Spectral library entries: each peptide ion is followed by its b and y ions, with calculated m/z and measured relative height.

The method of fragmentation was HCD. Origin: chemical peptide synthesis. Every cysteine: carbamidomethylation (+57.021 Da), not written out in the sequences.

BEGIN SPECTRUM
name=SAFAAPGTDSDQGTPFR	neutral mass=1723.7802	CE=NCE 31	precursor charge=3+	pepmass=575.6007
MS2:
159.076   46 [b2]
175.119   46 [y1]
210.124   7 [y3^2]
306.145   100 [b3]
322.187   10 [y2]
377.182   49 [b4]
419.240   19 [y3]
448.219   26 [b5]
545.272   7 [b6]
577.309   14 [y5]
639.291   17 [y12^2]
674.810   5 [y13^2]
705.368   14 [y6]
907.427   8 [y8]
1022.454   4 [y9]
1180.523   6 [y11]
END SPECTRUM

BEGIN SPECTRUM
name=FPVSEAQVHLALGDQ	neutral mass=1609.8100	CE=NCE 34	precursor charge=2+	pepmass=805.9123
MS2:
147.076   49 [y1]
245.128   100 [b2]
262.103   25 [y2]
319.125   18 [y3]
344.197   23 [b3]
431.229   13 [b4]
432.209   23 [y4]
498.251   59 [b9^2]
503.246   12 [y5]
554.793   29 [b10^2]
560.271   7 [b5]
590.311   30 [b11^2]
590.801   10 [y11^2]
616.330   7 [y6]
631.309   5 [b6]
646.854   3 [b12^2]
675.364   1 [b13^2]
732.378   8 [y14^2]
732.878   10 [b14^2]
753.389   33 [y7]
759.367   12 [b7]
852.457   9 [y8]
858.436   17 [b8]
980.516   5 [y9]
995.495   16 [b9]
1051.553   14 [y10]
1108.579   10 [b10]
1179.616   10 [b11]
1180.596   10 [y11]
1267.628   37 [y12]
1292.700   3 [b12]
1349.721   4 [b13]
1366.696   18 [y13]
1463.749   4 [y14]
1464.748   4 [b14]
END SPECTRUM

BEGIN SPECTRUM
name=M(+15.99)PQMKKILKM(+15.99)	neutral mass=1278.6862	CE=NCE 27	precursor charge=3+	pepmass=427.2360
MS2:
166.053   68 [y1]
245.095   5 [b2]
260.662   3 [y4^2]
294.148   21 [y2]
324.709   19 [y5^2]
373.154   5 [b3]
380.696   6 [b6^2]
388.757   4 [y6^2]
407.232   42 [y3]
437.238   4 [b7^2]
454.277   15 [y7^2]
504.194   3 [b4]
518.306   11 [y8^2]
520.316   44 [y4]
557.827   9 [b9^2]
566.833   100 [y9^2]
632.289   4 [b5]
648.411   12 [y5]
760.384   2 [b6]
776.506   3 [y6]
907.547   4 [y7]
END SPECTRUM

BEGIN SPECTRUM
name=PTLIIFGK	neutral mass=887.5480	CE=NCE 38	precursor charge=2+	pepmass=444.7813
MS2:
147.113   34 [y1]
199.108   27 [b2]
204.134   61 [y2]
312.192   24 [b3]
351.203   100 [y3]
425.276   15 [b4]
464.287   42 [y4]
577.371   19 [y5]
690.455   13 [y6]
791.503   12 [y7]
END SPECTRUM

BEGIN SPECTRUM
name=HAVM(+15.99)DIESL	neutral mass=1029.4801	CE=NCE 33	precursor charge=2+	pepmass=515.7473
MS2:
110.071   10 [Imm-H]
132.102   51 [y1]
209.103   22 [b2]
219.134   80 [y2]
228.107   10 [b4^2]
285.621   10 [b5^2]
308.172   19 [b3]
342.163   2 [b6^2]
348.177   2 [y3]
450.200   1 [b8^2]
455.207   21 [b4]
570.234   100 [b5]
683.318   45 [b6]
812.361   35 [b7]
899.393   6 [b8]
END SPECTRUM

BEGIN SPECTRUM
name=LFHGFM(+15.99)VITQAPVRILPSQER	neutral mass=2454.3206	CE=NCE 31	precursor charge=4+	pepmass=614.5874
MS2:
175.119   4 [y1]
261.160   1 [b2]
308.656   2 [y5^2]
375.176   10 [b6^2]
398.219   2 [b3]
398.903   1 [y10^3]
424.710   8 [b7^2]
432.220   1 [y3]
455.240   1 [b4]
481.252   2 [b8^2]
498.951   1 [y13^3]
519.252   1 [y4]
531.776   3 [b9^2]
576.320   1 [b15^3]
595.805   1 [b10^2]
597.851   26 [y10^2]
602.309   2 [b5]
616.305   9 [y5]
631.324   1 [b11^2]
633.370   23 [y11^2]
675.377   1 [b18^3]
697.399   27 [y12^2]
729.384   1 [b13^2]
729.389   1 [y6]
732.397   1 [y19^3]
747.923   100 [y13^2]
749.344   12 [b6]
804.465   15 [y14^2]
807.435   1 [b14^2]
842.473   1 [y7]
848.412   22 [b7]
853.999   4 [y15^2]
863.977   1 [b15^2]
961.496   3 [b8]
END SPECTRUM

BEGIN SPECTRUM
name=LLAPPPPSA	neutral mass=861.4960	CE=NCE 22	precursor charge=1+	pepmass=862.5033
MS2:
274.140   1 [y3]
298.213   1 [b3]
371.193   3 [y4]
395.265   1 [b4]
468.245   10 [y5]
492.318   2 [b5]
565.298   100 [y6]
589.371   1 [b6]
636.335   11 [y7]
686.424   1 [b7]
773.456   1 [b8]
END SPECTRUM

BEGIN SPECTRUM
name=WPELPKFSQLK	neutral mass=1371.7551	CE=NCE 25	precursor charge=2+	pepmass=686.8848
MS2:
147.113   8 [y1]
260.197   7 [y2]
284.139   11 [b2]
388.255   1 [y3]
413.182   16 [b3]
424.255   2 [y7^2]
475.287   3 [y4]
480.797   1 [y8^2]
526.266   24 [b4]
545.319   17 [y9^2]
557.290   1 [b9^2]
593.845   100 [y10^2]
613.832   5 [b10^2]
622.356   6 [y5]
750.451   3 [y6]
751.414   1 [b6]
847.504   63 [y7]
898.482   1 [b7]
960.588   16 [y8]
1089.630   22 [y9]
1113.573   4 [b9]
1186.683   12 [y10]
1226.657   8 [b10]
END SPECTRUM

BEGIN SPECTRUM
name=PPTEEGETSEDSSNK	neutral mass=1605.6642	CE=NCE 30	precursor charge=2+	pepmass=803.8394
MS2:
147.113   26 [y1]
261.156   20 [y2]
348.188   12 [y3]
425.203   20 [b4]
435.220   60 [y4]
550.247   22 [y5]
554.246   17 [b5]
740.310   26 [b7]
755.313   100 [y14^2]
841.357   19 [b8]
867.369   24 [y8]
928.389   13 [b9]
1053.433   34 [y10]
1057.432   11 [b10]
1172.459   66 [b11]
1460.566   14 [b14]
END SPECTRUM

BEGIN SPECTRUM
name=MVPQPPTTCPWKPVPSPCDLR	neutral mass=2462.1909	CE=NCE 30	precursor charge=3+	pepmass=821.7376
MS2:
175.119   4 [y1]
231.116   3 [b2]
288.203   17 [y2]
422.703   5 [y7^2]
456.228   1 [b4]
520.763   1 [y9^2]
660.313   3 [y5]
726.377   1 [y12^2]
747.345   1 [y6]
844.398   21 [y7]
856.916   1 [y14^2]
907.440   1 [y15^2]
955.966   10 [y16^2]
1004.493   100 [y17^2]
1040.519   28 [y9]
1068.522   1 [y18^2]
1117.048   4 [y19^2]
1168.614   1 [y10]
1451.746   4 [y12]
END SPECTRUM

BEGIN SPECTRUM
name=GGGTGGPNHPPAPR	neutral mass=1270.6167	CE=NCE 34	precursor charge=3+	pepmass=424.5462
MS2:
115.050   12 [b2]
172.072   6 [b3]
172.108   1 [y3^2]
175.119   3 [y1]
220.634   4 [y4^2]
269.161   33 [y5^2]
272.172   5 [y2]
273.119   3 [b4]
330.141   1 [b5]
337.690   7 [y6^2]
343.209   3 [y3]
394.712   2 [y7^2]
440.262   39 [y4]
443.238   8 [y8^2]
471.749   12 [y9^2]
500.260   26 [y10^2]
537.314   100 [y5]
550.783   3 [y11^2]
579.294   2 [y12^2]
674.373   7 [y6]
788.416   3 [y7]
885.469   1 [y8]
942.490   1 [y9]
999.512   1 [y10]
END SPECTRUM

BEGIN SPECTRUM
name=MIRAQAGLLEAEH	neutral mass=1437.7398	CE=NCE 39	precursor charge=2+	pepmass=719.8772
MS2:
156.077   100 [y1]
245.132   2 [b2]
285.119   6 [y2]
356.156   4 [y3]
364.697   2 [b7^2]
401.233   4 [b3]
472.270   2 [b4]
711.367   4 [y6]
728.387   11 [b7]
841.471   16 [b8]
954.555   6 [b9]
1083.598   18 [b10]
1154.635   5 [b11]
1283.678   6 [b12]
END SPECTRUM